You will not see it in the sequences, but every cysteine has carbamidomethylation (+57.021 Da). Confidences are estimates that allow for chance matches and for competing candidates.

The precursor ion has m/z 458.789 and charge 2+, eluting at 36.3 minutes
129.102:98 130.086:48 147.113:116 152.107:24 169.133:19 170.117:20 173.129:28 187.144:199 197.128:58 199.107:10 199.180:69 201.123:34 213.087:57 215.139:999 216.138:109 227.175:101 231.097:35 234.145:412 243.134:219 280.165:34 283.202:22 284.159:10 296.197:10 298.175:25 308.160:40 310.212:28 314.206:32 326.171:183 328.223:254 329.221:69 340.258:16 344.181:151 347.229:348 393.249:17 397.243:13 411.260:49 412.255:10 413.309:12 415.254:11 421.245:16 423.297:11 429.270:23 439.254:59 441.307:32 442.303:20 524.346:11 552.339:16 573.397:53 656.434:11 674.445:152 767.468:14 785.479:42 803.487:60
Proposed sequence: LETIILSK (confident)
Elemental formula: C42H77N9O13
Calculated mass: 915.5641 Da
Bonds covered: 6 of 7
Order taken from the database: none
Ions assigned: [(215.139, "a2+"), (234.145, "y2+"), (347.229, "y3+"), (328.223, "TII internal"), (243.134, "b2+"), (326.171, "b3-H2O+"), (674.445, "y6+"), (344.181, "b3+"), (147.113, "y1+"), (227.175, "II internal"), (129.102, "y1-H2O+"), (329.221, "y3-H2O+"), (199.180, "II-CO internal"), (803.487, "y7+"), (439.254, "b4-H2O+"), (213.087, "ET-H2O internal"), (573.397, "y5+"), (130.086, "y1-NH3+"), (785.479, "y7-H2O+"), (231.097, "ET internal"), (201.123, "LS internal"), (441.307, "TIIL internal"), (314.206, "ILS internal"), (310.212, "TII-H2O internal"), (173.129, "LS-CO internal"), (442.303, "y4-H2O+"), (552.339, "b5-H2O+"), (340.258, "IIL internal"), (656.434, "y6-H2O+"), (296.197, "ILS-H2O internal")]

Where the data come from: Recorded for this sample: run type: standard. How were the ions fragmented? By HCD. The sample consists of synthetic peptides.